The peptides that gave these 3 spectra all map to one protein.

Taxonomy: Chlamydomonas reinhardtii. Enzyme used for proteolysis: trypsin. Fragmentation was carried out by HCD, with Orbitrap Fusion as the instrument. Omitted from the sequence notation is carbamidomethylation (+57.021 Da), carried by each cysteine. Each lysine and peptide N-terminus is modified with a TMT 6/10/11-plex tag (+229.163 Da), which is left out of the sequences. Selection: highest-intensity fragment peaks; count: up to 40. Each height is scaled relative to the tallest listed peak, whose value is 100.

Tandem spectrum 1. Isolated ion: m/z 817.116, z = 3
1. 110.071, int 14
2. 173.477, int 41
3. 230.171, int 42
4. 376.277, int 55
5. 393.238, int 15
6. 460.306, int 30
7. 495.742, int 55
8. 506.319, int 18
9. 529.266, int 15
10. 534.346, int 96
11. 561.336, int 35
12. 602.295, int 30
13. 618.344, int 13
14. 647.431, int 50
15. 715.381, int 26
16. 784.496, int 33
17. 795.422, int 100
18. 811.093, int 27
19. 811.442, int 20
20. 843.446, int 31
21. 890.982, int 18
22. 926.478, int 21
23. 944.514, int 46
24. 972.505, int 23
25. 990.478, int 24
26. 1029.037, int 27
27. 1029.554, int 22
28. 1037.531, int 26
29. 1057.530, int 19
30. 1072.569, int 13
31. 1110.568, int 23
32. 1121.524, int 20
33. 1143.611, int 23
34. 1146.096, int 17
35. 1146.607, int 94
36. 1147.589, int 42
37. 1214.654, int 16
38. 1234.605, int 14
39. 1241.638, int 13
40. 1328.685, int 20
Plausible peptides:
- YLYTLCVADSDKADK	almost certain, 98%
Annotated peaks: 376.277: y1, 460.306: y4^2, 561.336: y6^2, 890.982: y12^2, 972.505: y13^2, 1029.037: y14^2, 393.238: b1, 506.319: b2, 1328.685: b9, 944.514: b12^2, 1037.531: b14^2, 811.442: p-NH3^3, 230.171: intact tag

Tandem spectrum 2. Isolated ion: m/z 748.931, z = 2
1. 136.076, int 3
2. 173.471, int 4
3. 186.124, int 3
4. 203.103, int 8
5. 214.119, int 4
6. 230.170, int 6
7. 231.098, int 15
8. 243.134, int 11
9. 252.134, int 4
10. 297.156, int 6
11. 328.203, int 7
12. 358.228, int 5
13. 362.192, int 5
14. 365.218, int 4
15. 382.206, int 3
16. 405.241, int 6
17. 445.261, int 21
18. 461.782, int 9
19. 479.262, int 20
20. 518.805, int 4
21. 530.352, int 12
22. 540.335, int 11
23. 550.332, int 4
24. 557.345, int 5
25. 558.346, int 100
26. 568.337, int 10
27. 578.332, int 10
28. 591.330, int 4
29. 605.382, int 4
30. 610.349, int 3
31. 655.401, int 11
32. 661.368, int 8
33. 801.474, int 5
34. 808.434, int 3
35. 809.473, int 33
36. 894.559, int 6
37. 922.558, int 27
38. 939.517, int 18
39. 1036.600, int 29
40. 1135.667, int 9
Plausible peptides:
- QSLPPGLNVTEL	almost certain, 99%
Annotated peaks: 362.192: y3, 939.517: y9, 358.228: b1, 445.261: b2, 558.346: b3, 655.401: b4, 809.473: b6, 922.558: b7, 1036.600: b8, 1135.667: b9, 243.134: y2-H2O, 540.335: b3-H2O, 530.352: a3, 894.559: a7, 186.124: int(NV-CO), 203.103: int(TE-CO), 214.119: int(NV), 231.098: int(TE), 252.134: int(PPG), 365.218: int(LPPG), 382.206: int(PGLN), 479.262: int(PPGLN), 578.332: int(PPGLNV), 230.170: intact tag

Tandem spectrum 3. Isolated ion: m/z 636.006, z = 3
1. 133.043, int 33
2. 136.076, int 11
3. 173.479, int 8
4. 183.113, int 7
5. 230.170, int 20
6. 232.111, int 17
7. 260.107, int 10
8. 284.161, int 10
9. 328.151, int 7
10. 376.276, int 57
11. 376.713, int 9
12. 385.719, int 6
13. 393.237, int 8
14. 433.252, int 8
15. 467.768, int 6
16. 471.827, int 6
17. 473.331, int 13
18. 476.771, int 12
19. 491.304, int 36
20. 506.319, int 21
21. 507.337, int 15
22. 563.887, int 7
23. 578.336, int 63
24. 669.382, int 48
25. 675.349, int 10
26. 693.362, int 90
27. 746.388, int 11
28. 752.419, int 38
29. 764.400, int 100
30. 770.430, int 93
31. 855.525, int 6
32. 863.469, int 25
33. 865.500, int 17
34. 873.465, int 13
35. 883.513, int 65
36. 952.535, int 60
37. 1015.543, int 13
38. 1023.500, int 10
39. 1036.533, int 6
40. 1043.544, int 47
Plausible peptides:
- YLYTLCVADSDK	almost certain, 99%
Annotated peaks: 376.276: y1, 491.304: y2, 578.336: y3, 693.362: y4, 764.400: y5, 863.469: y6, 1023.500: y7, 393.237: b1, 506.319: b2, 669.382: b3, 770.430: b4, 883.513: b5, 1043.544: b6, 675.349: y4-H2O, 746.388: y5-H2O, 752.419: b4-H2O, 865.500: b5-H2O, 855.525: a5, 232.111: int(CV-CO), 260.107: int(CV), 133.043: imm(C(cam)), 136.076: imm(Y), 230.170: intact tag

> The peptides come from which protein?
60S ribosomal protein L38 (CHLRE_07g325746v5, Q8GUQ9).

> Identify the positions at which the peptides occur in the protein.
YLYTLCVADSDK (41-52), YLYTLCVADSDKADK (41-55), QSLPPGLNVTEL (58-69).

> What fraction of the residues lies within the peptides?
Together they cover 27 out of 69 residues (39%).